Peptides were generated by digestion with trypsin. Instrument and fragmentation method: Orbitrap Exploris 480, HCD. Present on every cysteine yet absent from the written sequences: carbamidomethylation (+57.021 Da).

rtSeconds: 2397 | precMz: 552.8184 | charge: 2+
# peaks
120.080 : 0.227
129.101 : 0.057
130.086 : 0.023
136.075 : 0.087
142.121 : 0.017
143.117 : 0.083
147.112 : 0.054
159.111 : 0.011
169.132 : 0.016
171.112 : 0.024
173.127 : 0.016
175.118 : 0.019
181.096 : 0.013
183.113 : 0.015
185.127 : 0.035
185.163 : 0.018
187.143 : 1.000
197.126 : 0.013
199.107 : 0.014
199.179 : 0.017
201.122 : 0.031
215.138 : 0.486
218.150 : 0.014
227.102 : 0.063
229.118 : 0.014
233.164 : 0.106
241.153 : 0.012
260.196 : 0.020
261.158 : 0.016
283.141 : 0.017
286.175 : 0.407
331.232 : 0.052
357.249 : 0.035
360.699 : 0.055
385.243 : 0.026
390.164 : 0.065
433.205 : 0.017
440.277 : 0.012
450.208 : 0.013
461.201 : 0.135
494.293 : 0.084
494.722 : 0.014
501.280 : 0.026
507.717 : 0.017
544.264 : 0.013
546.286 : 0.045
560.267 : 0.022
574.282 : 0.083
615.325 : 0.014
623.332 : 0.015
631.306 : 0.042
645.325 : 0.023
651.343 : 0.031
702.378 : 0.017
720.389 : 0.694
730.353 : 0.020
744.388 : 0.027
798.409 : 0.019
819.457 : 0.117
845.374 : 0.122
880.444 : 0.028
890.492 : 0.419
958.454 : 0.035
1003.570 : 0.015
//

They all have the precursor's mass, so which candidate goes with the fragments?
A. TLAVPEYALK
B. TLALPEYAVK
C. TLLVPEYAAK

A, peptide TLAVPEYALK.

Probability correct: 0.99
Peak annotations:
ion	m/z
y1-H2O+	129.10
y1-NH3+	130.09
immonium Y	136.08
int. AV-CO	143.12
y1+	147.11
int. AV	171.11
int. LA	185.13
a2+	187.14
b2-H2O+	197.13
int. PE-CO	199.11
b2+	215.14
int. PE	227.10
y2+	260.20
b3+	286.18
y3+	331.23
a4+	357.25
y6++	360.70
b4+	385.24
int. PEY	390.16
int. PEYA	461.20
y4+	494.29
int. PEYAL	574.28
y5+	623.33
y6-H2O+	702.38
y6+	720.39
y7+	819.46
y8+	890.49
y9+	1003.57